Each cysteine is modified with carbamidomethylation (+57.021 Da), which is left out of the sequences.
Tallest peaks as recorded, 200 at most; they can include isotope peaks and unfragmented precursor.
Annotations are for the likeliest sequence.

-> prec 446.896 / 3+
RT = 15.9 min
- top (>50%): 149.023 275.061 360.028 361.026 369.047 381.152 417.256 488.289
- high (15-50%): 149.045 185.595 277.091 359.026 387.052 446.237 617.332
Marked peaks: 417.26 (y3); 488.29 (y4); 617.33 (y5); 381.15 (b3)
Top candidate: NEHIIDEANRK
Conf.: fairly confident
Modifications: none | Cleavages seen: 4 of 10 | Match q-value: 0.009 | Order taken from the database: N1-H3, I4-D6, N9-K11

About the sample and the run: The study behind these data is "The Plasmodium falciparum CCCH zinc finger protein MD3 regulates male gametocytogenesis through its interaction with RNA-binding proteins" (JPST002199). Experimental condition: organism: Plasmodium falciparum. Proteins were proteolysed with trypsin. The fragmentation method was HCD.